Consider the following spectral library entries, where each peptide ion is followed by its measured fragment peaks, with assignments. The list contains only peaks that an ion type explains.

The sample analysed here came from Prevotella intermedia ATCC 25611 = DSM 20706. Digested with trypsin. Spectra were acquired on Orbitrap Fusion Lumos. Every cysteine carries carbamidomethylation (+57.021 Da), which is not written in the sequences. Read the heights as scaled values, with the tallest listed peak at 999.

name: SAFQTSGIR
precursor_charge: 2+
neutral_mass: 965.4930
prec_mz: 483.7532
mz_values: [84.044, 86.096, 101.070, 112.086, 120.080, 131.081, 159.076, 175.118, 276.134, 288.134, 322.179, 345.224, 396.207, 404.716, 432.256, 533.304, 643.347, 644.337, 661.363, 808.430]
intensity_values: [67, 351, 47, 59, 999, 335, 152, 208, 147, 41, 99, 41, 53, 45, 224, 635, 62, 146, 427, 262]
ion: ["immonium Q-NH3", "immonium L/I", "immonium Q", "immonium R-NH3", "immonium F", "a2", "b2", "y1", "int FQ", "b3-H2O", "y6-H2O++", "y3", "y7-NH3++", "y7++", "y4", "y5", "y6-H2O", "y6-NH3", "y6", "y7"]
Match confidence: near certain, 99%

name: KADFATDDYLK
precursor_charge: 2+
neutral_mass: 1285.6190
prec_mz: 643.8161
mz_values: [101.107, 120.080, 129.102, 130.086, 136.075, 147.113, 182.128, 183.113, 200.139, 235.108, 242.186, 260.197, 263.102, 297.156, 298.140, 315.166, 332.109, 334.140, 394.124, 403.146, 405.177, 423.260, 434.240, 435.188, 462.235, 495.173, 505.277, 533.272, 538.288, 634.321, 634.812, 635.308, 653.315, 749.348, 754.362, 825.400, 846.363, 864.374, 972.468, 999.442, 1009.423, 1027.438, 1087.495, 1140.522, 1158.532]
intensity_values: [86, 74, 999, 214, 287, 437, 46, 62, 108, 33, 27, 215, 39, 62, 71, 164, 63, 80, 28, 68, 42, 226, 50, 39, 57, 29, 27, 63, 157, 38, 30, 75, 74, 73, 164, 213, 41, 303, 211, 51, 28, 164, 306, 82, 333]
ion: ["a1", "immonium F", "y1-H2O", "y1-NH3", "immonium Y", "y1", "b2-H2O", "b2-NH3", "b2", "int DF-CO", "y2-H2O", "y2", "int DF", "b3-H2O", "b3-NH3", "b3", "int TDD", "int ADF", "int DDY", "int ATDD", "int ADFA", "y3", "a4", "int DFAT", "b4", "int TDDY", "a5", "b5", "y4", "b6", "prec-H2O++", "prec-NH3++", "y5", "b7", "y6", "y7", "b8-H2O", "b8", "y8", "a9", "b9-H2O", "b9", "y9", "b10", "y10"]
Match confidence: near certain, 99%

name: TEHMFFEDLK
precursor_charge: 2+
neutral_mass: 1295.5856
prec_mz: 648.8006
mz_values: [110.071, 120.080, 129.102, 130.086, 147.113, 203.102, 242.186, 260.197, 350.145, 368.157, 375.224, 392.145, 416.176, 499.198, 533.755, 539.214, 646.263, 651.338, 798.403, 929.444, 1037.399, 1066.500, 1067.502]
intensity_values: [423, 251, 999, 149, 446, 126, 62, 419, 70, 389, 80, 81, 69, 123, 237, 85, 64, 93, 184, 190, 91, 59, 62]
ion: ["immonium H", "immonium F", "y1-H2O", "y1-NH3", "y1", "a2", "y2-H2O", "y2", "b3-H2O", "b3", "y3", "int FED", "int HMF", "b4", "y8++", "int FFED", "b5", "y5", "y6", "y7", "b8", "y8", "y8 13C"]
Match confidence: near certain, 99%